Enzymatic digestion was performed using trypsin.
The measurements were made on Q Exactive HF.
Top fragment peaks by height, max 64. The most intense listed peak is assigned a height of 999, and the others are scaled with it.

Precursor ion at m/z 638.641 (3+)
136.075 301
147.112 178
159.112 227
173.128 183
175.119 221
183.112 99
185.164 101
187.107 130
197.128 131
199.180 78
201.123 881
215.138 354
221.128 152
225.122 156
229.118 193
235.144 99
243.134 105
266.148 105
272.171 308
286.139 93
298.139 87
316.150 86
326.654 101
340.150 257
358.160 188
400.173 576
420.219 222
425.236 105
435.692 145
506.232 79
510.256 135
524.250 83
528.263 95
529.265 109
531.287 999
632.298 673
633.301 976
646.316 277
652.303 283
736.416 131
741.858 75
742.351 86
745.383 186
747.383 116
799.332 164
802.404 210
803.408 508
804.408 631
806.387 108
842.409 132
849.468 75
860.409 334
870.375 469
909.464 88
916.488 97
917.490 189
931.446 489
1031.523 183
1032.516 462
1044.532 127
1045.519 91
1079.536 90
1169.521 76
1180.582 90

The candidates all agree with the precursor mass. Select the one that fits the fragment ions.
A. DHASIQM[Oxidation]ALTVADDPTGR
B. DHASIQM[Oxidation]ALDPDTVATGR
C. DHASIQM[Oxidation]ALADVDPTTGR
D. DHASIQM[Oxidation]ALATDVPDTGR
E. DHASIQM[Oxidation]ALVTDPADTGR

C, that is, DHASIQM[Oxidation]ALADVDPTTGR. b and y ions with a match: 10 for A, 10 for B, 16 for C, 11 for D and 10 for E.

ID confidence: secure
Annotation: {"y1": 175.119, "y5(2+)": 266.148, "int ADV": 286.139, "b6(2+)": 326.654, "b7(2+)": 400.173, "b8(2+)": 435.692, "b5-H2O": 506.232, "b5": 524.250, "y5": 531.287, "y6": 646.316, "b6": 652.303, "y7": 745.383, "b7": 799.332, "y8": 860.409, "b8": 870.375, "y9": 931.446, "y10": 1044.532, "b11": 1169.521}